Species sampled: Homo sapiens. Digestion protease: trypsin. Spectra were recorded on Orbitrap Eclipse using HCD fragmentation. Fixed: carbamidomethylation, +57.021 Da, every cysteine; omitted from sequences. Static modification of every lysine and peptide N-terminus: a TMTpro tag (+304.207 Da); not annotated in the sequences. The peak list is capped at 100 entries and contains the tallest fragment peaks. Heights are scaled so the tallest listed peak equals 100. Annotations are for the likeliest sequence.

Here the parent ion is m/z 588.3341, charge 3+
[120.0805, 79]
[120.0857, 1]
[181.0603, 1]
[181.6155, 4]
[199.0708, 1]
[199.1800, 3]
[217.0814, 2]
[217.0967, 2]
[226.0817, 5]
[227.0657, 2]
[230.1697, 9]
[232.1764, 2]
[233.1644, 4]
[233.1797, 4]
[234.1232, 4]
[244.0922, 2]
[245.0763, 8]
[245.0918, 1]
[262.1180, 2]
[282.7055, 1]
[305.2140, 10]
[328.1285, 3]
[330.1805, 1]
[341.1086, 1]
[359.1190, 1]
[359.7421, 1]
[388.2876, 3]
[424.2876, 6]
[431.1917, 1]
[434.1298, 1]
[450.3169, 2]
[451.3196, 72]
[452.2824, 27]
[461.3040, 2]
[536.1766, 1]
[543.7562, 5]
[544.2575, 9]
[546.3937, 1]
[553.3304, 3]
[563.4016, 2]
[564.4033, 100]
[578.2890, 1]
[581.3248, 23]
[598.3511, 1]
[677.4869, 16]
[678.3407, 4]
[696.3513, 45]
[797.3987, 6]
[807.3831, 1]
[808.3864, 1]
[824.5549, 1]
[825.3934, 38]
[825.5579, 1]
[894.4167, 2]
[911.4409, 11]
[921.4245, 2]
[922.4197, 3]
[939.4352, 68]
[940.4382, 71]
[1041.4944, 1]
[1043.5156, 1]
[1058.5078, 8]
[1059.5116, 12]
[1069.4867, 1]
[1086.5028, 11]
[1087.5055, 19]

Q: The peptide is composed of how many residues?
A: A total of 9 residues.

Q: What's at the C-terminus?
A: K, that is, lysine.

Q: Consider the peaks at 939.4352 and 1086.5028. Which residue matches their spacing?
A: Taking the difference yields 147.0676, in agreement with phenylalanine (F), residue mass 147.0684.

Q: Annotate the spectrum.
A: 451.3196: y(1) +K; 564.4033: y(2) +L; 282.7055: y(2)^2; 677.4869: y(3) +I; 824.5549: y(4) +F; 452.2824: b(1) +F; 581.3248: b(2) +E; 696.3513: b(3) +D; 825.3934: b(4) +E; 939.4352: b(5) +N; 1086.5028: b(6) +F; 546.3937: y(2)-H2O; 678.3407: b(3)-H2O; 807.3831: b(4)-H2O; 921.4245: b(5)-H2O; 1069.4867: b(6)-NH3; 424.2876: a(1); 553.3304: a(2); 797.3987: a(4); 911.4409: a(5); 1058.5078: a(6); 217.0814: int. ED-CO; 226.0817: int. EN-H2O; 227.0657: int. ED-H2O; 234.1232: int. NF-CO; 244.0922: int. EN; 245.0763: int. ED; 262.1180: int. NF; 341.1086: int. DEN-H2O; 359.1190: int. DEN; 120.0805: imm F; 305.2140: intact tag; 808.3864: b(4)-H2O M+1; 940.4382: b(5) M+1

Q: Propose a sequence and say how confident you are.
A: FEDENFILK (0.99)